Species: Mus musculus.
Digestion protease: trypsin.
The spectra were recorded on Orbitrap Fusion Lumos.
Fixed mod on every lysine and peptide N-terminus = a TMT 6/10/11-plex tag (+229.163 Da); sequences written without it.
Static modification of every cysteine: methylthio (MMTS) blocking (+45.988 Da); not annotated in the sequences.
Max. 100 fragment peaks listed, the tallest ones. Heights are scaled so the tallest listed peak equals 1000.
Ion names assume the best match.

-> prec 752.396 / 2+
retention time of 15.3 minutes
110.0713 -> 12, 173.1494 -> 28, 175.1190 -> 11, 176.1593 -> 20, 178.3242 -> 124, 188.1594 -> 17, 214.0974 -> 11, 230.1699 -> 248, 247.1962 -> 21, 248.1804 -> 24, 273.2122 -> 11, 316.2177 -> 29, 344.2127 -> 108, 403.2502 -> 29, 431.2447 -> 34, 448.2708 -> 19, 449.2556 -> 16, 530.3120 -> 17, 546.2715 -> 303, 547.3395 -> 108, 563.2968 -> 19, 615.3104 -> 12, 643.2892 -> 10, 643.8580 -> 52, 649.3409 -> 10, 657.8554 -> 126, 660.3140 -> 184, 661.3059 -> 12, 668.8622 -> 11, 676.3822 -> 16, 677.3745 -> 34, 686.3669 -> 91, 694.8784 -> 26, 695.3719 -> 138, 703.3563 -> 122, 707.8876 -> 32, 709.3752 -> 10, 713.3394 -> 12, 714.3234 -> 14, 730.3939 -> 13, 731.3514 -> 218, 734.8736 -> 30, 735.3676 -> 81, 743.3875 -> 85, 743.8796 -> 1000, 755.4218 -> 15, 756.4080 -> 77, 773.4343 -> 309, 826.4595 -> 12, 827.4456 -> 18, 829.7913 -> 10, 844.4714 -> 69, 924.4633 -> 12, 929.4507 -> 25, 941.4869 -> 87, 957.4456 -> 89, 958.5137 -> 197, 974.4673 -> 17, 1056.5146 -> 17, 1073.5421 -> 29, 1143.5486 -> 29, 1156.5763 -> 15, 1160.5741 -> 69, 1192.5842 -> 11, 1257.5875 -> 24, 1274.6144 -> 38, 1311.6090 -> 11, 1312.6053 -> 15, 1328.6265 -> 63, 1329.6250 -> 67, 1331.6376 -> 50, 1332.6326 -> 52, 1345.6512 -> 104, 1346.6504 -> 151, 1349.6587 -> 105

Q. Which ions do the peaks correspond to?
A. 230.1699 [tag ion], 316.2177 [a1], 344.2127 [b1], 403.2502 [a2], 431.2447 [b2], 530.3120 [y3-NH3], 546.2715 [b3], 547.3395 [y3], 643.2892 [b4-NH3], 649.3409 [b8-NH3^2], 657.8554 [b8^2], 660.3140 [b4], 676.3822 [y4], 686.3669 [b9^2], 703.3563 [a5], 713.3394 [b5-H2O], 714.3234 [b5-NH3], 731.3514 [b5], 743.3875 [parent-H2O^2], 743.8796 [parent-NH3^2], 755.4218 [y5-H2O], 756.4080 [y5-NH3], 773.4343 [y5], 826.4595 [y6-H2O], 827.4456 [y6-NH3], 844.4714 [y6], 929.4507 [a7], 941.4869 [y7-NH3], 957.4456 [b7], 958.5137 [y7], 1056.5146 [y8-NH3], 1073.5421 [y8], 1143.5486 [y9-NH3], 1160.5741 [y9]

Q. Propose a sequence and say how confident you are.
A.
1) NSDNAPEKGN - very high

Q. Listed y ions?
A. y3, y4, y5, y6, y7, y8 and y9.

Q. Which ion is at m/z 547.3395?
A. The peak at m/z 547.3395 comes from y3, that is, the last 3 residues (KGN), charge 1+.